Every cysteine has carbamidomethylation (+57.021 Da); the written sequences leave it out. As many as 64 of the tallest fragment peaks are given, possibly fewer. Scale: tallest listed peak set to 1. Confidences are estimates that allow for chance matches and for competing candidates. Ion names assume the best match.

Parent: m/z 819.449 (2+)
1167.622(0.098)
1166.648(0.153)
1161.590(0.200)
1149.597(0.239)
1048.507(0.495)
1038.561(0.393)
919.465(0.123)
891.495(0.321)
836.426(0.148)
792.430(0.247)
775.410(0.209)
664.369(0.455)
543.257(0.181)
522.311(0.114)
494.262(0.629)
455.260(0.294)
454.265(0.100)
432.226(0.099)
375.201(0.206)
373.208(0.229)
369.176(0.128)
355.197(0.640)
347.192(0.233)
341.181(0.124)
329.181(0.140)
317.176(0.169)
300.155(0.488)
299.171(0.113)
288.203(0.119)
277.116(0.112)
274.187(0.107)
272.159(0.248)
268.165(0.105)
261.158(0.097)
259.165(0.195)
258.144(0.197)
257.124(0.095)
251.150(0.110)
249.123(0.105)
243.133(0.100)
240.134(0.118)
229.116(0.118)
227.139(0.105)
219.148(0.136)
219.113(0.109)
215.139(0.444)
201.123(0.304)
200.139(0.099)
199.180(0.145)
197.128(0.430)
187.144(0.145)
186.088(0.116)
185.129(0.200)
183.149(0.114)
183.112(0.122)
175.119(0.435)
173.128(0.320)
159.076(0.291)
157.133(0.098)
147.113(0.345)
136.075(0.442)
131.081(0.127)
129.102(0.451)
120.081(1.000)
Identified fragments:
  147.113 y1
  347.192 y3
  494.262 y4
  664.369 y6
  792.430 y7
  891.495 y8
  1038.561 y9
  159.076 b2
  272.159 b3
  373.208 b4
  129.102 y1-H2O
  258.144 y2-H2O
  329.181 y3-H2O
  1149.597 y10-NH3
  355.197 b4-H2O
  454.265 b5-H2O
  131.081 a2
  157.133 int AL-CO
  173.128 int TV-CO
  183.112 int TV-H2O
  185.129 int AL
  186.088 int QG
  187.144 int LT-CO
  197.128 int LT-H2O
  201.123 int TV
  215.139 int LT
  219.113 int FA
  261.158 int IF
  299.171 int QGI
  375.201 int VQF
  432.226 int FVQG
  120.081 imm F
Ranking:
- SALTVQFVQGIFAEK (99%)
Modifications: none
Formula: C76H120N18O22
Calculated mass: 1636.8825 Da
Explained intensity: 62%
Cleavages seen: 10 of 14
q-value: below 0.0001
Protein: small monomeric GTPase (G4VFV4)
Protein's organism: Schistosoma mansoni
Measured neutral mass: 1636.883 Da

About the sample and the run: Species of origin: Schistosoma mansoni. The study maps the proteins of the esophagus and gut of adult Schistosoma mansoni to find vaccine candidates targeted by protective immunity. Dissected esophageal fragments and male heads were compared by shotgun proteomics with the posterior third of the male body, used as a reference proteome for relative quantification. Protein digestion was performed with trypsin.